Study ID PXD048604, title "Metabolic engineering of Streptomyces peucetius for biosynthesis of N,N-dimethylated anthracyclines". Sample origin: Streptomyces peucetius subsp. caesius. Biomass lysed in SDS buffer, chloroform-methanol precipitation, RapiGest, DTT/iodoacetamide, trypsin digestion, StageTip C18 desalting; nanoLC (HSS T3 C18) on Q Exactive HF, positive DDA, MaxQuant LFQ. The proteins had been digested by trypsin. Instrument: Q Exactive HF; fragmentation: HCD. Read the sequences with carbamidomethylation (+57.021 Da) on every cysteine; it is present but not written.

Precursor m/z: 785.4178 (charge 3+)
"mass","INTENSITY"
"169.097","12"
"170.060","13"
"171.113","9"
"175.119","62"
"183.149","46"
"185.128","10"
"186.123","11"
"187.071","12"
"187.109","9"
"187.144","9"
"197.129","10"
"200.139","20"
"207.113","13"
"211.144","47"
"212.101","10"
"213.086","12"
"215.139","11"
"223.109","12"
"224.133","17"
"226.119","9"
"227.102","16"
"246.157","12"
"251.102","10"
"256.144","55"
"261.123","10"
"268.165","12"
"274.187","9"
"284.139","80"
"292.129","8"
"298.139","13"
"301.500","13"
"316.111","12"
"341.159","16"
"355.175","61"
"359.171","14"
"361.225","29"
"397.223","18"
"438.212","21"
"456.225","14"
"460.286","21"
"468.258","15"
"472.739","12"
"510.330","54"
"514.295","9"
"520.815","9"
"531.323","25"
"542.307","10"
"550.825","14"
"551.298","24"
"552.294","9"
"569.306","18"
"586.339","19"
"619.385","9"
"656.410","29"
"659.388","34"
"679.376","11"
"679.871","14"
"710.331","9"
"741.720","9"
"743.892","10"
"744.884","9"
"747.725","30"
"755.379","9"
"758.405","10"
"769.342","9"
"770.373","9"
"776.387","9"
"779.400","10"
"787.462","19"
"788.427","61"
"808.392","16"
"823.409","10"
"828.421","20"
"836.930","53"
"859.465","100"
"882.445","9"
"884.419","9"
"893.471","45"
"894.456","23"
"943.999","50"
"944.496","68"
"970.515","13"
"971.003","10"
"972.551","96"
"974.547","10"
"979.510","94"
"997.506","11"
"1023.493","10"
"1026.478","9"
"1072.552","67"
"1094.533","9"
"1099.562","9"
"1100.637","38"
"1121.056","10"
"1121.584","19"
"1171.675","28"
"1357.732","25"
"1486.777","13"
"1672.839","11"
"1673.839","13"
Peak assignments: int VS-H2O 169.097, int LG 171.113, y1 175.119, a2 183.149, int LA 185.128, int GE 187.071, int VS 187.109, int TL-CO 187.144, int TL-H2O 197.129, int AK 200.139, b2 211.144, int TL 215.139, int PW-CO 256.144, y2 274.187, int PW 284.139, int GEE 316.111, int WAT-H2O 341.159, int PWA 355.175, int WAT 359.171, y3 361.225, b3 397.223, int PWAT 456.225, y4 460.286, b4 468.258, y5-NH3 514.295, y5 531.323, y10-NH3^2+ 542.307, y10^2+ 550.825, b5-H2O 551.298, b5 569.306, y11^2+ 586.339, y6 659.388, y13^2+ 679.376, y14^2+ 743.892, y21^3+ 747.725, parent-H2O^3+ 779.400, y7 788.427, y16-NH3^2+ 828.421, y16^2+ 836.930, y8 859.465, y17^2+ 893.471, y18^2+ 943.999, y18^2+ isotope 944.496, y19-H2O^2+ 970.515, y19-NH3^2+ 971.003, y9 972.551, y19^2+ 979.510, b9 997.506, y20^2+ 1072.552, y10 1100.637, y11 1171.675, y13 1357.732, y14 1486.777, y16 1672.839, y16 isotope 1673.839
Call: IPWATLGEEGEAKLAEQAVSVR, probability 99%
Mods: none | Monoisotopic mass: 2353.2278 Da | Mass error: +1.6 ppm | Share of listed intensity explained: 74% | Bonds covered: 19 of 21 | Precursor neutral mass: 2353.232 Da | Residues the ladder does not order: G7-E8, G10-E11